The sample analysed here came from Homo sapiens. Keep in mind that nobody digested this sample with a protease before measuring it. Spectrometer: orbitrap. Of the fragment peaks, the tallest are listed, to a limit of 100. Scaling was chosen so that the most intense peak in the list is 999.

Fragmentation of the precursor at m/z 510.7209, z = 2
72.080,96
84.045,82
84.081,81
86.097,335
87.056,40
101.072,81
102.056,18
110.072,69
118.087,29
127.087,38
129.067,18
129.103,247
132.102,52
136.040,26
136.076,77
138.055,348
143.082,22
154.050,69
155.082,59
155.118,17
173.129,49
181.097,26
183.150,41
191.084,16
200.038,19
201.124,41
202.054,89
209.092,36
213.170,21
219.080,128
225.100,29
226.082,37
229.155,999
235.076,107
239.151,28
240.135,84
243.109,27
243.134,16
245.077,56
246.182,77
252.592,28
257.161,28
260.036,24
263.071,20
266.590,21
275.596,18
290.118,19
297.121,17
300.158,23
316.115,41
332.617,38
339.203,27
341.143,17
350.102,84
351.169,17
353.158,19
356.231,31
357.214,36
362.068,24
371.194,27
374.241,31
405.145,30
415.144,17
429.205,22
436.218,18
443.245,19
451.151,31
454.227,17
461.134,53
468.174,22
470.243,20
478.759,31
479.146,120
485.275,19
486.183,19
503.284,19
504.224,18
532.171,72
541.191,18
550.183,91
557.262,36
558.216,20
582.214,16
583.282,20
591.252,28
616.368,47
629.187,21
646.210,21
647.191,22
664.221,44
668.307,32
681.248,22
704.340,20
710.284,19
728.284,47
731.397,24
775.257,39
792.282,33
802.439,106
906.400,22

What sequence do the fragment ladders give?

Precursor record: m/z 510.7209 | charge 2+ | neutral mass 1019.427 Da.

Series: y; read from: C-terminus; start: water plus a proton (19.018):
y1 132.102: +113.084 = L/I
y2 229.155: +97.053 = P
y3 357.214: +128.059 = Q
From the end of the y ladder to the whole peptide (MH+): 663.22 = residues left unassigned

b series | from N-terminus | start H+ (1.007):
b2 235.076: +234.069 = maybe C + M, or M(+15.99) + S; order not shown
b3 350.102: +115.026 = D
b4 479.146: +129.044 = E
b5 550.183: +71.037 = A
b6 664.221: +114.038 = N
b7 792.282: +128.061 = Q
Subtract the last b ion from the whole peptide (MH+, less water): 210.14 = maybe L/I + P; order not shown

What the steps support is <234.069>DEANQPL; they leave the rest open. L = Leu or Ile.

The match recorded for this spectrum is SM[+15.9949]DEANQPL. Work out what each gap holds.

234.069 = SM[+15.9949] (calculated 234.067)
Its calculated mass is 1019.423 Da, and the precursor gives 1019.427.

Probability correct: 99%
Labelled peaks: 84.045 is E-H2O immonium; 86.097 is L/I immonium; 87.056 is N immonium; 101.072 is Q immonium; 102.056 is E immonium; 132.102 is y1; 229.155 is y2; 235.076 is b2; 316.115 is DEA internal; 339.203 is y3-H2O; 350.102 is b3; 357.214 is y3; 415.144 is b4-CH4SO; 451.151 is a4; 454.227 is y4-NH3; 461.134 is b4-H2O; 479.146 is b4; 486.183 is b5-CH4SO; 532.171 is b5-H2O; 550.183 is b5; 646.210 is b6-H2O; 664.221 is b6; 728.284 is b7-CH4SO; 775.257 is b7-NH3; 792.282 is b7
Likely co-fragmented peptide: AM[+15.9949]ADLEQKV (2+), giving 118.087 is y1; 219.080 is b2; 246.182 is y2; 290.118 is b3; 374.241 is y3; 405.145 is b4; 503.284 is y4; 616.368 is y5; 731.397 is y6